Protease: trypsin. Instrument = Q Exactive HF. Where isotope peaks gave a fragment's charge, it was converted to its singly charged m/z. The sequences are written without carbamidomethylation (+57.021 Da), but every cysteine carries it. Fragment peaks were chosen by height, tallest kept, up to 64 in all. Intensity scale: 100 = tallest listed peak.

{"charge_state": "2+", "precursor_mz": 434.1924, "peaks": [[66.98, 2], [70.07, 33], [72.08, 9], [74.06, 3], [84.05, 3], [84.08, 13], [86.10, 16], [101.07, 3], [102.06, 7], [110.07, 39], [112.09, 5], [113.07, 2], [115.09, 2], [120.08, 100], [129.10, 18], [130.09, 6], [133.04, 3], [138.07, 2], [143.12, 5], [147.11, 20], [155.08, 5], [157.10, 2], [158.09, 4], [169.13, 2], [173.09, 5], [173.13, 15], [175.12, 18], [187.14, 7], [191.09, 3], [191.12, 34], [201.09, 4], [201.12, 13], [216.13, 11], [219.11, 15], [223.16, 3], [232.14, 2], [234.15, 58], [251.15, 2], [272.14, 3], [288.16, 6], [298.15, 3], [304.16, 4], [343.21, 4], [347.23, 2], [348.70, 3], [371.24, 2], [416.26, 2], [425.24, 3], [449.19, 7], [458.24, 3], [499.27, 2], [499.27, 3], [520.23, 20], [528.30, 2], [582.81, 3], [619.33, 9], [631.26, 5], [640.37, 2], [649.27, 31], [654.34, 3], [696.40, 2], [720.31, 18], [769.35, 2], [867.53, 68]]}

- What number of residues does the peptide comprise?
  7 residues in total.

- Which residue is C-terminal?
  R = arginine.

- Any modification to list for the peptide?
  Modifications to report: none.

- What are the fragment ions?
  175.12: y1 +R, 449.19: y3 +CN, 520.23: y4 +A, 649.27: y5 +E, 720.31: y6 +A, 219.11: b2 +FA, 158.09: y1-NH3, 272.14: y2-NH3, 631.26: y5-H2O, 191.12: a2, 84.05: immonium E-H2O, 102.06: immonium E, 112.09: immonium R-NH3, 120.08: immonium F, 133.04: immonium C(cam)

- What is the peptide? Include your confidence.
  FAEACNR 0.99

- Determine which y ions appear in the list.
  y1, y3, y4, y5 and y6.

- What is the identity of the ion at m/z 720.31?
  The ion at m/z 720.31 is y6, corresponding to the last 6 residues (AEACNR), charge 1+.

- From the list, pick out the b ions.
  b2.